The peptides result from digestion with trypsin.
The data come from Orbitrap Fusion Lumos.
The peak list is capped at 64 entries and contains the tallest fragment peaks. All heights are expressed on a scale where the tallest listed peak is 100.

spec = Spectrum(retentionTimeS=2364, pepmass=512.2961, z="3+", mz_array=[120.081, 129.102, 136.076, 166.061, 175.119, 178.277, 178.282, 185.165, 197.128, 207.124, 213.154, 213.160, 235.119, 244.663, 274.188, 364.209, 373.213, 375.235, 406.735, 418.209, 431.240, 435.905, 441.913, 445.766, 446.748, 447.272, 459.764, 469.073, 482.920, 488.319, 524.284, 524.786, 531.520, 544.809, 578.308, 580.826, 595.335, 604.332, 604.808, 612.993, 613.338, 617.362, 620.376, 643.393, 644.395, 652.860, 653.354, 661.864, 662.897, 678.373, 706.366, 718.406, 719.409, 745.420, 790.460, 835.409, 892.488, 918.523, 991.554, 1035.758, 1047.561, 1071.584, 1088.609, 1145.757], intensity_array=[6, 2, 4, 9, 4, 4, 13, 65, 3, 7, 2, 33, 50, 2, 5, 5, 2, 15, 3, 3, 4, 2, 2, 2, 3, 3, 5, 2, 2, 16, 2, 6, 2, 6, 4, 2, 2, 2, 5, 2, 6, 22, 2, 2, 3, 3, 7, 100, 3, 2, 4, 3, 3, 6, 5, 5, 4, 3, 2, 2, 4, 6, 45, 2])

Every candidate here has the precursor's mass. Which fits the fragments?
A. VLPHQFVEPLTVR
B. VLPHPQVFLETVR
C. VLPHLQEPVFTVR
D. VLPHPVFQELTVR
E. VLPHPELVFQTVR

Choice D (VLPHPVFQELTVR).

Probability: 0.99
What each peak is: 120.08 F immonium, 175.12 y1, 185.17 a2, 197.13 internal-PV, 207.12 internal-PH-CO, 213.16 b2, 235.12 internal-PH, 244.66 y4 2+, 274.19 y2, 364.21 y6-H2O 2+, 373.21 y6 2+, 375.24 y3, 431.24 internal-PHPV, 446.75 y7 2+, 447.27 b4, 459.76 b8 2+, 488.32 y4, 524.28 b9 2+, 544.81 y9 2+, 578.31 internal-PHPVF, 580.83 b10 2+, 604.33 y10-H2O 2+, 613.34 y10 2+, 617.36 y5, 643.39 b6, 652.86 y11-H2O 2+, 653.35 y11-NH3 2+, 661.86 y11 2+, 706.37 internal-PHPVFQ, 718.41 y12 2+, 745.42 y6, 790.46 b7, 892.49 y7, 918.52 b8, 991.55 y8, 1047.56 b9, 1071.58 y9-NH3, 1088.61 y9